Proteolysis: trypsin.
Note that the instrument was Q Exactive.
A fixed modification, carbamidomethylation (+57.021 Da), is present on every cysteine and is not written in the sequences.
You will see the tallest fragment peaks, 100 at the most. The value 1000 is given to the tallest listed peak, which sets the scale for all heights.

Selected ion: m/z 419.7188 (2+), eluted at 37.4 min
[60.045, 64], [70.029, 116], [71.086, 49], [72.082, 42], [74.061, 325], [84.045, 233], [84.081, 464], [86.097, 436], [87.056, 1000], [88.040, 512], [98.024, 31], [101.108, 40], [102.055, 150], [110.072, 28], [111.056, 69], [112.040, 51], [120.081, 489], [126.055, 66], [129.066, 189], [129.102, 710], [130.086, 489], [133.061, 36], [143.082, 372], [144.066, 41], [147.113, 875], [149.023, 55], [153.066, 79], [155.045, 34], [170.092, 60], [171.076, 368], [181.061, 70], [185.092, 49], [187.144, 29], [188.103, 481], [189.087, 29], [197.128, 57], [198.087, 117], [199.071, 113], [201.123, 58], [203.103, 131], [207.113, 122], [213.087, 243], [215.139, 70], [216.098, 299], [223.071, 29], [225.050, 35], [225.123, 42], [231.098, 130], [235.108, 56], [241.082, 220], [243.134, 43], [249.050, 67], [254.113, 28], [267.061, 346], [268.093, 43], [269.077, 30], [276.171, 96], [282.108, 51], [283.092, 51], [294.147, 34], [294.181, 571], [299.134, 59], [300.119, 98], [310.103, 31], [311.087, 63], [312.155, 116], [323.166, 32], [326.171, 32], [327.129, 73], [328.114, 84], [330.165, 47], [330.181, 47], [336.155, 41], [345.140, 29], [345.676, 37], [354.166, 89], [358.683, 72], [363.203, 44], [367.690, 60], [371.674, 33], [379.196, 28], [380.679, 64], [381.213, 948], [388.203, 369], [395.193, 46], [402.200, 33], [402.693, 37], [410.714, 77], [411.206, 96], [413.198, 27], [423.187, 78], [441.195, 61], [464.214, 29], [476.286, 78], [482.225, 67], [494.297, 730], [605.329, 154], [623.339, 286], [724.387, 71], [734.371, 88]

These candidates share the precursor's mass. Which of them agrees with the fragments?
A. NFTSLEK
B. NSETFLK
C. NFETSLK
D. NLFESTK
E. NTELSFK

It's E: NTELSFK. Count of matched b and y ions: 2 for A, 2 for B, 2 for C, 2 for D and 8 for E.

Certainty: secure
Labelled peaks: {"87.056": "a(1)", "381.213": "y(3)", "147.113": "y(1)", "494.297": "y(4)", "129.102": "y(1)-H2O", "294.181": "y(2)", "130.086": "y(1)-NH3", "120.081": "imm. F", "188.103": "a(2)", "84.081": "imm. K-NH3", "86.097": "imm. L/I", "74.061": "imm. T", "216.098": "b(2)", "623.339": "y(5)", "213.087": "internal TE-H2O", "84.045": "imm. E-H2O", "605.329": "y(5)-H2O", "102.055": "imm. E", "203.103": "internal TE-CO", "231.098": "internal TE", "207.113": "internal SF-CO", "198.087": "b(2)-H2O", "312.155": "internal ELS-H2O", "199.071": "b(2)-NH3", "411.206": "p-NH3(2+)", "276.171": "y(2)-H2O", "328.114": "b(3)-NH3", "476.286": "y(4)-H2O", "410.714": "p-H2O(2+)", "327.129": "b(3)-H2O", "724.387": "y(6)", "215.139": "internal EL-CO", "60.045": "imm. S", "441.195": "b(4)-NH3", "201.123": "internal LS", "235.108": "internal SF", "330.165": "internal ELS", "363.203": "y(3)-H2O", "243.134": "internal EL", "225.123": "internal EL-H2O", "101.108": "imm. K", "345.140": "b(3)"}